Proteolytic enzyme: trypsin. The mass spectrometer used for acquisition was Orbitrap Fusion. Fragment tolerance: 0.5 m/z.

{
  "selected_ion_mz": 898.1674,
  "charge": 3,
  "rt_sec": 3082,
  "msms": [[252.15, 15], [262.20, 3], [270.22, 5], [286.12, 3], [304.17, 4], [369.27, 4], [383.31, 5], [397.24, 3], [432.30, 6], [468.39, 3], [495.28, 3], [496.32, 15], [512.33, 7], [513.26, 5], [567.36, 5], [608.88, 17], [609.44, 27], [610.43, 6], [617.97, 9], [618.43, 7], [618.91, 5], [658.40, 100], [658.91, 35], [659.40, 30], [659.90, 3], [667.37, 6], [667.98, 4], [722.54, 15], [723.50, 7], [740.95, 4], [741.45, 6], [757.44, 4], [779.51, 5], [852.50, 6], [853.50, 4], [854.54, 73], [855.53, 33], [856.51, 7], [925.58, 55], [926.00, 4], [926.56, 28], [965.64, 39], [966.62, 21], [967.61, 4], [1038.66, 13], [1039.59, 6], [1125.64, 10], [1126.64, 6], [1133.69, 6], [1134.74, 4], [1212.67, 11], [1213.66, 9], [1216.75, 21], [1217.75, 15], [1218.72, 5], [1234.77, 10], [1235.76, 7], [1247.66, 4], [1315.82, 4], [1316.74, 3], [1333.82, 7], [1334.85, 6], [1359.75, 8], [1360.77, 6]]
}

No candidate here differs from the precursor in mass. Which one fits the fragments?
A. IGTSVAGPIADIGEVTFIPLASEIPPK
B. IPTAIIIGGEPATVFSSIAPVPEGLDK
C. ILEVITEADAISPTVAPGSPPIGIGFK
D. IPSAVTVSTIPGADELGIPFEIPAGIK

It is B, IPTAIIIGGEPATVFSSIAPVPEGLDK.

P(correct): 99%
Fragment annotation:
y2 262.20
b4 383.31
y4 432.30
a5 468.39
b5 496.32
b13-H2O^2+ 608.88
b6 609.44
b6 iso1 610.43
b13^2+ 617.97
y6 658.40
b14^2+ 667.37
b7 722.54
b7 iso1 723.50
b15^2+ 740.95
y7 757.44
b8 779.51
y8 854.54
y8 iso1 855.53
y9 925.58
b10 965.64
b10 iso1 966.62
y10 1038.66
y10 iso1 1039.59
y11 1125.64
y11 iso1 1126.64
b12 1133.69
b12 iso1 1134.74
y12 1212.67
y12 iso1 1213.66
b13 1234.77
b13 iso1 1235.76
b14-H2O 1315.82
b14-H2O iso1 1316.74
b14 1333.82
b14 iso1 1334.85
y13 1359.75
y13 iso1 1360.77